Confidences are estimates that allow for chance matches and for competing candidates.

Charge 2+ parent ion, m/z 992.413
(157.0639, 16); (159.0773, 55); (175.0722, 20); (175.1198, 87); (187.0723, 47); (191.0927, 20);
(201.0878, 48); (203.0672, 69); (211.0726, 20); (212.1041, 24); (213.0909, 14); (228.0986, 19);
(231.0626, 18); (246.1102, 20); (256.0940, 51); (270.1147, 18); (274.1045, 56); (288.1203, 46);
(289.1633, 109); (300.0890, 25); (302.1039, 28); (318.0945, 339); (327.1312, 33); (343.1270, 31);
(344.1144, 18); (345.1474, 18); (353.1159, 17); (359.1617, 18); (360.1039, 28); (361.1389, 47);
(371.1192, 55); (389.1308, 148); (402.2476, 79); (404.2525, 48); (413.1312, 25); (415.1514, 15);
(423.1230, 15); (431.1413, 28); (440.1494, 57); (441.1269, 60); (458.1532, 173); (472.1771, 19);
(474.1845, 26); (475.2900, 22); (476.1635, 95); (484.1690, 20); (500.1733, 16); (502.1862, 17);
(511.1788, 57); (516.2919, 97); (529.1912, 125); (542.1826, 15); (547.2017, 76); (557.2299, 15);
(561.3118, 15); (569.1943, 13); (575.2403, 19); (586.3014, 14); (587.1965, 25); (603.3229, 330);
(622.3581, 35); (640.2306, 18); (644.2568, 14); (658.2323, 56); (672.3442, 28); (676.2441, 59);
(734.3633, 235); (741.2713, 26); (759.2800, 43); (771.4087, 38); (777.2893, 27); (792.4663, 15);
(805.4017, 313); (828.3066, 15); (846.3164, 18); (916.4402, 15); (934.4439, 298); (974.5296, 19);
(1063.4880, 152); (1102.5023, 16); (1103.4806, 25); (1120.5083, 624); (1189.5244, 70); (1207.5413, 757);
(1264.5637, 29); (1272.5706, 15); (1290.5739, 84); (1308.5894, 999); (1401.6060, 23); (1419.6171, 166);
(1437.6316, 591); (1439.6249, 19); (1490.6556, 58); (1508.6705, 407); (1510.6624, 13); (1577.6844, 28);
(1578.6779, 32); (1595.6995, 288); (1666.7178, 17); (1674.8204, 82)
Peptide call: SDDASAETSGEEAMSNLNR (99%)
PTMs: none | Elemental formula: C75H122N24O37S | Monoisotopic mass: 1982.8123 Da | Bonds covered: 17 of 18 | From protein: Arginine--tRNA ligase (argS3, A0ABY3Z4H3) | Organism: Streptomyces rimosus | Neutral mass: 1982.811 Da | Stretches of unproven order: S1-D2
Peak identities:
y1 +R: 175.12
y2 +N: 289.16
y3 +L: 402.25
y4 +N: 516.29
y5 +S: 603.32
y6 +M: 734.36
y7 +A: 805.40
y8 +E: 934.44
y9 +E: 1063.49
y10 +G: 1120.51
y11 +S: 1207.54
y12 +T: 1308.59
y13 +E: 1437.63
y14 +A: 1508.67
y15 +S: 1595.70
b2 +SD: 203.07
b3 +D: 318.09
b4 +A: 389.13
b5 +S: 476.16
b6 +A: 547.20
b7 +E: 676.24
b8 +T: 777.29
y5-17: 586.30
y8-18: 916.44
y10-18: 1102.50
y10-17: 1103.48
y11-18: 1189.52
y12-18: 1290.57
y13-18: 1419.62
y14-18: 1490.66
y15-18: 1577.68
y15-17: 1578.68
b4-18: 371.12
b5-18: 458.15
b6-18: 529.19
b7-18: 658.23
b8-18: 759.28
b9-18: 846.32
a2: 175.07
a4: 361.14
int(AS): 159.08
int(DA): 187.07
int(AE): 201.09
int(TSG-18): 228.10
int(DD): 231.06
int(TSG): 246.11
int(DAS-18): 256.09
int(DAS): 274.10
int(SAE): 288.12

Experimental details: Species: Streptomyces rimosus subsp. rimosus. Digestion protease: trypsin. MS used: Q Exactive HF. Multiply charged fragments may be listed at their singly charged m/z, since the data were charge-deconvoluted.